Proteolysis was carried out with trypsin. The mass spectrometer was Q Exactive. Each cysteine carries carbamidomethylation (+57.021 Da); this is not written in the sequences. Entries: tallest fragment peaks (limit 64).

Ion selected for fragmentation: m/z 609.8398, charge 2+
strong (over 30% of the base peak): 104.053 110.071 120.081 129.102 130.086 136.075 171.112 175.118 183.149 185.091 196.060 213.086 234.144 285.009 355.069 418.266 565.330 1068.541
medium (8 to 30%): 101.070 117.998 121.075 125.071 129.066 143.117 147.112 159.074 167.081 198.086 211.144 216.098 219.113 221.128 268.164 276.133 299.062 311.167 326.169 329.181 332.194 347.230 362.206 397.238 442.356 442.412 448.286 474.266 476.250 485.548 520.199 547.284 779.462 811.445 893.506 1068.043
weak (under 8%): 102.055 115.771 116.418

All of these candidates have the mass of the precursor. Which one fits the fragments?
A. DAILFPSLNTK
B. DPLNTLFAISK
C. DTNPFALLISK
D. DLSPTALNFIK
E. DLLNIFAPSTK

Answer: B

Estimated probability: 99%
Marked peaks: 120.081 imm. F, 129.102 y1-H2O, 130.086 y1-NH3, 147.112 y1, 185.091 a2, 213.086 b2, 234.144 y2, 326.169 b3, 329.181 int(LNT), 332.194 int(LFA), 347.230 y3, 362.206 int(TLF), 418.266 y4, 476.250 int(NTLF), 565.330 y5, 779.462 y7, 893.506 y8